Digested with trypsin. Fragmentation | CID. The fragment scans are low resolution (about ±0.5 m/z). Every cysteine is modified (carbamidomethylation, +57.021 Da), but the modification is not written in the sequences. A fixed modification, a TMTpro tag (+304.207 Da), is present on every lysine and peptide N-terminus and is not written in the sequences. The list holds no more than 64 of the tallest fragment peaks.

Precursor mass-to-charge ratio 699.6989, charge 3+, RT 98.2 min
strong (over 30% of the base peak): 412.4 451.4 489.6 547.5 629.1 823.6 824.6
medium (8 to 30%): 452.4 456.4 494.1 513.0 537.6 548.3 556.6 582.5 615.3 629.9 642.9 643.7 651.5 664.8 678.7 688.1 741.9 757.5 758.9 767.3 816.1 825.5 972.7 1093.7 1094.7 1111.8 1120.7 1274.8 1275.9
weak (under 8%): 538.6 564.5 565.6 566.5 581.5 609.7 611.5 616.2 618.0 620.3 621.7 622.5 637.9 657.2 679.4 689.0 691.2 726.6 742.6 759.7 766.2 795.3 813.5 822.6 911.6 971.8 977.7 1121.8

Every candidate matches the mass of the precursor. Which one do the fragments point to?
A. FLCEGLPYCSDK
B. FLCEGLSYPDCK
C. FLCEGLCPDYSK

B, sequence FLCEGLSYPDCK. b and y ions that find a matching peak: 11 for A, 13 for B and 10 for C.

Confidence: 99%
What each peak is: y4++ = 412.4, y1 = 451.4, y5++ = 494.1, b6++ = 513.0, y6++ or a2 = 537.6, b7-H2O++ or b2-H2O = 547.5, b7++ = 556.6, y2 = 611.5, b8-H2O++ = 629.1, b8++ = 637.9, y3 = 726.6, y10++ = 767.3, y4 or y11++ = 823.6, b5 = 911.6, b7-H2O = 1093.7, b7 = 1111.8, b8 = 1274.8, b8 13C = 1275.9